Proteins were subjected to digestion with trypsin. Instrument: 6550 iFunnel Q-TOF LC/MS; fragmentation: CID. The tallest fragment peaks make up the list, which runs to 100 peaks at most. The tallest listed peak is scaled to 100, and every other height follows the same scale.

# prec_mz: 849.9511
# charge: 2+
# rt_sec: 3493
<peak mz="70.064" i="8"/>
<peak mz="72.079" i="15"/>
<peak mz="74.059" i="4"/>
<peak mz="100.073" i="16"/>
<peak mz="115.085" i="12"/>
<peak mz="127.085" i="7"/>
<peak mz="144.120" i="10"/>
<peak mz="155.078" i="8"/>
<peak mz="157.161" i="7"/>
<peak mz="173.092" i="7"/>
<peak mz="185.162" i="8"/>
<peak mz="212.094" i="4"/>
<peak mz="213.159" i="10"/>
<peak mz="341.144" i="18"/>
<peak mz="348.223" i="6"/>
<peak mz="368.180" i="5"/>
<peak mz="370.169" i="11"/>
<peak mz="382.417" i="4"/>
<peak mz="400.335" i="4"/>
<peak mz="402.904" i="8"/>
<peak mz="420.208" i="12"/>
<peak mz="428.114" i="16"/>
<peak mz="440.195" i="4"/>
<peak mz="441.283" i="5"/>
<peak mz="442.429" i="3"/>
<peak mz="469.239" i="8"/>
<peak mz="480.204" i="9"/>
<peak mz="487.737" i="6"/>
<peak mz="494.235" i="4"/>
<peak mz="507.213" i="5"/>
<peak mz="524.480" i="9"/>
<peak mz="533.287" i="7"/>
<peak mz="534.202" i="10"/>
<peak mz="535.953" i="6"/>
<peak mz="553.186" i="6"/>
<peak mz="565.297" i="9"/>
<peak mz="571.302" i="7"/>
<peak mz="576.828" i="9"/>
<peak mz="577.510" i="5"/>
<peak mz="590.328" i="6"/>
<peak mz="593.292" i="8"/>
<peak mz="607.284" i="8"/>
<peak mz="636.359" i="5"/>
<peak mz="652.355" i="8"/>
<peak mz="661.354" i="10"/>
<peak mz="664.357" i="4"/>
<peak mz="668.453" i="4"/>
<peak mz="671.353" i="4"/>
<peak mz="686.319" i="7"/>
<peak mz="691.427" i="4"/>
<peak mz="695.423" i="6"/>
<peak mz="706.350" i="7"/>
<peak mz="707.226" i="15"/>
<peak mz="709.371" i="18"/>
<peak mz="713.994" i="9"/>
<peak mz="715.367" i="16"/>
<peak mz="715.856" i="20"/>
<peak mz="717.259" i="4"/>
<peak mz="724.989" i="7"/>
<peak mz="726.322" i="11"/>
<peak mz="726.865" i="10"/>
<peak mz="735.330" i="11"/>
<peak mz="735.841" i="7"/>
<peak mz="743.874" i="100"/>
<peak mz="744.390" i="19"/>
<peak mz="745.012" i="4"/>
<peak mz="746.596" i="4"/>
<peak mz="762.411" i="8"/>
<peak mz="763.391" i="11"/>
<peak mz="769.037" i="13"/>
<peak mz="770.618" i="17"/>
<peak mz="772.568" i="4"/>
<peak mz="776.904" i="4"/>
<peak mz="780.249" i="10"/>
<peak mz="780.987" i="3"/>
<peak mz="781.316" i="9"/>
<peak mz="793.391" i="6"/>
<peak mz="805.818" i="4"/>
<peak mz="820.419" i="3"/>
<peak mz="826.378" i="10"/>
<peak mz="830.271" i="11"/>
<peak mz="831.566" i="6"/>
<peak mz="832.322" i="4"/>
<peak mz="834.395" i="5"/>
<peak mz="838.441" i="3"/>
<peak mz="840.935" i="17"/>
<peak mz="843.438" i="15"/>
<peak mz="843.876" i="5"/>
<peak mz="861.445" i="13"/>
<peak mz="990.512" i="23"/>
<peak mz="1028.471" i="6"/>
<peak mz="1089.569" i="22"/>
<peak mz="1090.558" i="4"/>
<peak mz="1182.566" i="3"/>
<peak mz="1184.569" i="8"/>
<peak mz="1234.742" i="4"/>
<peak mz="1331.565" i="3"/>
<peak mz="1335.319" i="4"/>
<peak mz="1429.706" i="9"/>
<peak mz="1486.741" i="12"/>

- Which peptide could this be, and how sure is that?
  LVGPNEVEVTQLDGTK, probability 0.99

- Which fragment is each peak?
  {"y14(2+)": 743.874, "y9": 990.512, "y10": 1089.569, "y7-18": 744.390, "int. PNE": 341.144, "precursor-18(2+)": 840.935, "y13(2+)": 715.367, "immonium V": 72.079, "y4": 420.208, "y14": 1486.741, "b2": 213.159, "y6": 661.354, "y13": 1429.706, "a2": 185.162, "immonium P": 70.064, "b6-17": 593.292, "y7": 762.411, "y5": 533.287, "y13-18(2+)": 706.350, "immonium T": 74.059, "b8-18": 820.419, "b8": 838.441}

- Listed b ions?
  b2 and b8.

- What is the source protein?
  Glutathione reductase (L484_010076, W9REK3, Morus notabilis), residues 145 to 160; number of other genes with the same peptide: 1.

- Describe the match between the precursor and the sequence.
  Error +2.4 ppm vs. calculated m/z 849.9491.

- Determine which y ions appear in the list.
  y4, y5, y6, y7, y9, y10, y13 and y14.